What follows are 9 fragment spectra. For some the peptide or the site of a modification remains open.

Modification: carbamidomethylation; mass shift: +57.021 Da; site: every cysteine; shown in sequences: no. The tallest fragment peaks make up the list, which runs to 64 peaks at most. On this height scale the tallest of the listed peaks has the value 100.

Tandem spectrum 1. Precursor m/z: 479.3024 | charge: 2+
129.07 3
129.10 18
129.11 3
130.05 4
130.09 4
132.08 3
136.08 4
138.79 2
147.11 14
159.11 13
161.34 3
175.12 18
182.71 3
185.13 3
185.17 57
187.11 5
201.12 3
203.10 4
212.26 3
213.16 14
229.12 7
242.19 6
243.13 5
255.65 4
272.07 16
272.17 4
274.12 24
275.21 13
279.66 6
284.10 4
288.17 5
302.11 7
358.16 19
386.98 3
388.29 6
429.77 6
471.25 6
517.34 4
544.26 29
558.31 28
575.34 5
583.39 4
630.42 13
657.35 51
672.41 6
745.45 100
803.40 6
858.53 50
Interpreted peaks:
- y1, 147.11
- y2, 275.21
- y3, 388.29
- y4, 517.34
- y5, 630.42
- y6, 745.45
- y7, 858.53
- y7^2+, 429.77
- b2, 213.16
- y1-18, 129.10
- y1-17, 130.09
- a2, 185.17
- int(LD-28), 201.12
- int(LD), 229.12
- int(LK), 242.19
- int(LE), 243.13
- int(DLE), 358.16
- int(LDLE), 471.25
Leading candidate: VLDLELKK (99%)
Calculated monoisotopic mass: 956.5906 Da
Error: -0.4 ppm
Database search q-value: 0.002
Residues whose order the peaks leave open: none

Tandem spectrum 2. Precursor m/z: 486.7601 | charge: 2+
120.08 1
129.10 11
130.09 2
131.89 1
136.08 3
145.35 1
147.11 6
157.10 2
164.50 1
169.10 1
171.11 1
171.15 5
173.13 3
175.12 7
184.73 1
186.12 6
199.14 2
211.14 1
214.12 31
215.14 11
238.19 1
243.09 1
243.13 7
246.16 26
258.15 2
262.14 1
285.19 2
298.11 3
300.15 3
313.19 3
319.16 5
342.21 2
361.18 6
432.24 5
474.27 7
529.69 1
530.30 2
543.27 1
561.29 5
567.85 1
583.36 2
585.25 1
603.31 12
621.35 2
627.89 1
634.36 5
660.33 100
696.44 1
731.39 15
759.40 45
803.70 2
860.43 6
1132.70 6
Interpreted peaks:
- y1, 175.12
- y2, 246.16
- y3, 361.18
- y4, 474.27
- y5, 603.31
- y6, 660.33
- y7, 759.40
- b3, 214.12
- b4, 313.19
- a3, 186.12
- a4, 285.19
- int(GV-28), 129.10
- int(GV), 157.10
- int(VV-28), 171.15
- int(VV), 199.14
- int(EL-28), 215.14
- int(EL), 243.13
- int(GEL), 300.15
Leading candidate: GGVVGELDAR (98%)
Calculated monoisotopic mass: 971.5036 Da
Error: +2.1 ppm
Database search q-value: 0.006
Residues whose order the peaks leave open: G1-V3

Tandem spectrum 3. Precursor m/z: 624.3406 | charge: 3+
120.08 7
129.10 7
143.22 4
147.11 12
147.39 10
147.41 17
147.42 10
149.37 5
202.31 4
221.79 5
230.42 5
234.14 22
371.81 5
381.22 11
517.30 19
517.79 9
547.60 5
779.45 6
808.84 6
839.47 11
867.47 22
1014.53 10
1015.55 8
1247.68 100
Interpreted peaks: no ion series assigned
Leading candidate: none found

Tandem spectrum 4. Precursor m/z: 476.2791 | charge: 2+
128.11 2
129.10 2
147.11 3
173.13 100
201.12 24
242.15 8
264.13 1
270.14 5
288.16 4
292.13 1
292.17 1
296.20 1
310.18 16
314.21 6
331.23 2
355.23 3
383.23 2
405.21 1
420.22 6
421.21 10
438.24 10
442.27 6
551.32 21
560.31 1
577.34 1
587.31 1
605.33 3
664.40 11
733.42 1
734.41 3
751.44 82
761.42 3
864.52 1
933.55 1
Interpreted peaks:
- y1, 147.11
- y2, 310.18
- y3, 438.24
- y4, 551.32
- y5, 664.40
- y6, 751.44
- y7, 864.52
- b2, 201.12
- b3, 288.16
- y1-18, 129.10
- y2-18, 292.17
- y3-18, 420.22
- y3-17, 421.21
- y6-18, 733.42
- y6-17, 734.41
- b3-18, 270.14
- b4-18, 383.23
- a2, 173.13
- int(LQ), 242.15
- int(QY-28), 264.13
- int(QY), 292.13
- int(LSL-18), 296.20
- int(LSL), 314.21
- int(LLQ), 355.23
- int(LQY), 405.21
- int(SLLQ), 442.27
Leading candidate: SLSLLQYK (99%)
Calculated monoisotopic mass: 950.5437 Da
Error: -0.0 ppm
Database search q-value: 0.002
Residues whose order the peaks leave open: none

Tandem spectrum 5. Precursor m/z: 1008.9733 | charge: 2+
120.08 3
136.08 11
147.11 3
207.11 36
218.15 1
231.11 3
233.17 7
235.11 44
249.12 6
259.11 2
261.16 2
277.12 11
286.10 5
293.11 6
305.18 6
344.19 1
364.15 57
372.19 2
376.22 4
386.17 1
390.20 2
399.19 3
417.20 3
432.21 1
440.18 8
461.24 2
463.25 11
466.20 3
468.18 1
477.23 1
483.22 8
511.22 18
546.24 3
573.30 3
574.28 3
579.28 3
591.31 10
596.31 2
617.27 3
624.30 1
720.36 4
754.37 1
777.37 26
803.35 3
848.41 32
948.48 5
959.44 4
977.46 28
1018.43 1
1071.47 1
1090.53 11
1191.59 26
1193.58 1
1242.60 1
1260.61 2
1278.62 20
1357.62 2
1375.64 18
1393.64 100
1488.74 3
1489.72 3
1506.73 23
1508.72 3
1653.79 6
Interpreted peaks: no ion series assigned
Leading candidate: not identified

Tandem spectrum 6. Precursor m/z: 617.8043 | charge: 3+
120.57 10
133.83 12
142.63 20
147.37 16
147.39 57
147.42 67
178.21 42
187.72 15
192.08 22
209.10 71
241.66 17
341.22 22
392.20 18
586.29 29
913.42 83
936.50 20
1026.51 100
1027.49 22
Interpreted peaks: no ion series assigned
Leading candidate: no peptide assigned

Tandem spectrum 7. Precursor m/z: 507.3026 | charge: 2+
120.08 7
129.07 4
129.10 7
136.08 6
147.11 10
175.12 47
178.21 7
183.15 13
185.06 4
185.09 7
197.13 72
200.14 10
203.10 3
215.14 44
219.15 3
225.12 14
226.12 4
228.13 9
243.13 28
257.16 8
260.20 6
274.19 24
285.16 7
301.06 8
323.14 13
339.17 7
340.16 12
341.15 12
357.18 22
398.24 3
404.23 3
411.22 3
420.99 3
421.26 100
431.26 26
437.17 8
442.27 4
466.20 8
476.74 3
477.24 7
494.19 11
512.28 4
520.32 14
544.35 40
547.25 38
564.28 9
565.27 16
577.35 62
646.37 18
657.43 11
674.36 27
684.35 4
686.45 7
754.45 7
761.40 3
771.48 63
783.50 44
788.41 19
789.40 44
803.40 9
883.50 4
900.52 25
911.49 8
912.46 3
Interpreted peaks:
- y1, 147.11
- y2, 260.20
- y4, 431.26
- y5, 544.35
- y6, 657.43
- y7, 771.48
- y8, 900.52
- b2, 243.13
- b3, 357.18
- y1-18, 129.10
- y7-17, 754.45
- y8-17, 883.50
- b2-18, 225.12
- b3-18, 339.17
- a2, 215.14
- int(LGN), 285.16
Leading candidate: LENILGNIK (98%)
Calculated monoisotopic mass: 1012.5917 Da
Error: -1.0 ppm
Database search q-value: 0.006
Residues whose order the peaks leave open: G6-N7

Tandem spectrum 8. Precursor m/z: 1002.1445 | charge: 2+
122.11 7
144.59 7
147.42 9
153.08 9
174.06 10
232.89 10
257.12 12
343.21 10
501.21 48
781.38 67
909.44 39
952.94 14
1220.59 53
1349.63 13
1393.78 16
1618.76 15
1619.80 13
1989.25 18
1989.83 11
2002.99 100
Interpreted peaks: no ion series assigned
Leading candidate: unassigned

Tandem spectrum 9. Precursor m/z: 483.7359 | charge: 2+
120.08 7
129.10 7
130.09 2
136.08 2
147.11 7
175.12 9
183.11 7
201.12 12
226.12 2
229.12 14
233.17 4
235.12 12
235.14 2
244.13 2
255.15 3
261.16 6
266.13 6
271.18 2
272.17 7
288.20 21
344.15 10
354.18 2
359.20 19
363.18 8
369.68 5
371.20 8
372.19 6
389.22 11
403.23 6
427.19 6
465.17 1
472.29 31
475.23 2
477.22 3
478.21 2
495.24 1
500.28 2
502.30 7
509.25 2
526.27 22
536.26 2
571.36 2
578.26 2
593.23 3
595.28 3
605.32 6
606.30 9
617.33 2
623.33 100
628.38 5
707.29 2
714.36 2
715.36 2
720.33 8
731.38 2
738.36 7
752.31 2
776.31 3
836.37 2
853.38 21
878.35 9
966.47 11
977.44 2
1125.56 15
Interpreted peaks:
- y1, 175.12
- y4, 623.33
- y5, 738.36
- y5^2+, 369.68
- y6, 853.38
- y6^2+, 427.19
- b2, 229.12
- b3, 344.15
- y4-18, 605.32
- y4-17, 606.30
- a2, 201.12
- prec-17^2+, 475.23
- prec, 966.47
- imm Y, 136.08
Leading candidate: IDDYERR (30%)

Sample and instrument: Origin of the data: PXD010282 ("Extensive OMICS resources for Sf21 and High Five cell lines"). Organisms in this study: Spodoptera frugiperda and Trichoplusia ni. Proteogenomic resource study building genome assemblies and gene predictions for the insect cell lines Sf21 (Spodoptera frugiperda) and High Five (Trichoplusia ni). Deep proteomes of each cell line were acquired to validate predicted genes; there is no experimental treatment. Enzyme used for proteolysis: trypsin. Fragments with a clear isotope pattern were recalculated as singly charged ions.